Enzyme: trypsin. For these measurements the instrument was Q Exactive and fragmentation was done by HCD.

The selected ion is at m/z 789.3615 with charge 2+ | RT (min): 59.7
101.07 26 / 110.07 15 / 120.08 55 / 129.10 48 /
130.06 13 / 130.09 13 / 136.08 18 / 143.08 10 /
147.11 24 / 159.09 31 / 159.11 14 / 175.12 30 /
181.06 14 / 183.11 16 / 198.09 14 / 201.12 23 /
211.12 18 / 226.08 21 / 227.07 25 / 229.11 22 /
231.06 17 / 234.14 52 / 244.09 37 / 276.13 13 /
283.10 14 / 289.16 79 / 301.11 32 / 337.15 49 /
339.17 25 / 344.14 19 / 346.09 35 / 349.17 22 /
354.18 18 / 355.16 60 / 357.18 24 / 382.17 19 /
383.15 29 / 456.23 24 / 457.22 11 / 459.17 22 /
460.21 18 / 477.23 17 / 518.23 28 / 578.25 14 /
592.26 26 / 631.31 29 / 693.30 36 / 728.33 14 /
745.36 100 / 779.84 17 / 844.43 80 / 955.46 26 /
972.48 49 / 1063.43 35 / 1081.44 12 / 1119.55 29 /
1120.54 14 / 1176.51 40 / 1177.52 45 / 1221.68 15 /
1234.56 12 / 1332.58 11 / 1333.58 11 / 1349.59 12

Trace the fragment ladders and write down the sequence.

The precursor appears at m/z 789.3615 with charge 2+; its neutral mass is 1576.708 Da.

y-ion series, C-terminus onward, starting at 19.018 (water plus a proton):
y1 175.12: +156.10 = R
y2 289.16: +114.04 = N
y4 518.23: +229.07 = a gap (could be D + N, in either order)
y5 631.31: +113.08 = L/I
y6 745.36: +114.05 = N
y7 844.43: +99.07 = V
y8 972.48: +128.05 = Q
y9 1119.55: +147.07 = F
The gap from the last y ion to the whole peptide (MH+) is 458.17, which corresponds to a stretch of undetermined residues

We read the b series from the N-terminus, starting from a proton (1.007):
b? 344.14: +343.13 = a stretch of undetermined residues
b? 459.17: +115.03 = D

What the steps support is [343.13 Da]DFQVNL[229.07 Da]NR; they leave the rest open. I and L are not distinguished.

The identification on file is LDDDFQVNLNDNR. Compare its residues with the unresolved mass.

343.13 = LDD (calculated 343.138)
229.07 = ND (calculated 229.070)
Total: 1576.712 Da calculated, 1576.708 Da from the precursor.

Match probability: 99%
Peak assignments: {"Imm-Q": 101.07, "Imm-F": 120.08, "y(1)": 175.12, "a(2)": 201.12, "y(2)": 289.16, "b(3)": 344.14, "internal DDD": 346.09, "b(4)": 459.17, "y(4)": 518.23, "y(5)": 631.31, "y(6)-NH3": 728.33, "y(6)": 745.36, "y(7)": 844.43, "y(8)-NH3": 955.46, "y(8)": 972.48, "y(9)": 1119.55, "y(11)-NH3": 1332.58, "y(11)-NH3 M+1": 1333.58}